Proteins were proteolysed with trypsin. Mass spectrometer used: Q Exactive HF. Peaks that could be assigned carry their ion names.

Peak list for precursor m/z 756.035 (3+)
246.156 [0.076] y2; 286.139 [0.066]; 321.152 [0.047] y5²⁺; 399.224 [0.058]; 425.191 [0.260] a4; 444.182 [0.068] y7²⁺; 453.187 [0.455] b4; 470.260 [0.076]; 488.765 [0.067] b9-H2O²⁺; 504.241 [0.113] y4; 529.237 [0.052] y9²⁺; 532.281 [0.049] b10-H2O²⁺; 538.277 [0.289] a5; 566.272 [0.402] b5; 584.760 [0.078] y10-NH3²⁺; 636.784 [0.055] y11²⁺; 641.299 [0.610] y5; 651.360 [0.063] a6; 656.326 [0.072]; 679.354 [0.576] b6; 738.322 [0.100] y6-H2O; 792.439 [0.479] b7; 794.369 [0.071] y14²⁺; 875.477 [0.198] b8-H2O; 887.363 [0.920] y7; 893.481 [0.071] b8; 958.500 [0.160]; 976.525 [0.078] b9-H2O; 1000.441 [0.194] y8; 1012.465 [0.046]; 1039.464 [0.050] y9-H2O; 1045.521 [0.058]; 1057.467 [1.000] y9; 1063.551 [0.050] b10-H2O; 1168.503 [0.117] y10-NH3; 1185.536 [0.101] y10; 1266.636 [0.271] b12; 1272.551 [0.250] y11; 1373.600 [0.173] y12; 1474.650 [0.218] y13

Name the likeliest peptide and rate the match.
  [Gln->pyro-Glu]-QFGHIILTTSQGIMDHEEAR - near certain

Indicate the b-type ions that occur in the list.
b4, b5, b6, b7, b8 and b12.

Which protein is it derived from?
30S ribosomal protein S8, chloroplastic (PPAR00522_LOCUS7268, A0A7S0YBE7, Polytomella parva), residues 98 to 117.